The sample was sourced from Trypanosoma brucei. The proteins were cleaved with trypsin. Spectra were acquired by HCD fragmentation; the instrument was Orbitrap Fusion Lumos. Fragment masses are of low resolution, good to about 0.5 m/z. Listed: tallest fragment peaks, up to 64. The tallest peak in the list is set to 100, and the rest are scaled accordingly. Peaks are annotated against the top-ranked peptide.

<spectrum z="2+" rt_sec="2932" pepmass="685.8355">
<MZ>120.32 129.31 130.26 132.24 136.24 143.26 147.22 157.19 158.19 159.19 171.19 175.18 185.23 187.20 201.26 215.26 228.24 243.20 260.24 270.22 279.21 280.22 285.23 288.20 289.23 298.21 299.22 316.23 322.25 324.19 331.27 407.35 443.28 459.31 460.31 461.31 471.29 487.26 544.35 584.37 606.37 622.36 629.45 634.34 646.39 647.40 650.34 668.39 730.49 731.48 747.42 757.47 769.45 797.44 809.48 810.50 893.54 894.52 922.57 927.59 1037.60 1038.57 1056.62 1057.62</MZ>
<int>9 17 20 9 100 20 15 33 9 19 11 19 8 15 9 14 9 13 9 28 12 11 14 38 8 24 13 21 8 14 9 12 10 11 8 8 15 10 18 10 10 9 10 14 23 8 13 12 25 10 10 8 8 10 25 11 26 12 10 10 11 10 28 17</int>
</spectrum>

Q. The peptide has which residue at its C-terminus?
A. Arginine, i.e. R.

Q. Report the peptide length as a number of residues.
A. A total of 12 residues.

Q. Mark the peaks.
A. 175.18 = y1 +R | 331.27 = y3 +GV | 646.39 = y6 +GEE | 809.48 = y7 +Y | 922.57 = y8 +L | 1037.60 = y9 +D | 171.19 = b2 +GI | 157.19 = y1-H2O | 443.28 = y4-NH3 | 316.23 = b3-H2O | 544.35 = b5-H2O | 893.54 = b8-H2O | 143.26 = a2 | 136.24 = imm(Y) | 647.40 = y6 13C | 810.50 = y7 13C | 894.52 = b8-H2O 13C

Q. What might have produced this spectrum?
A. GIYDLYGEEGVR
Certainty: 0.99

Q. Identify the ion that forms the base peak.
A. What appears at m/z 136.24 is imm(Y), namely the immonium ion of tyrosine.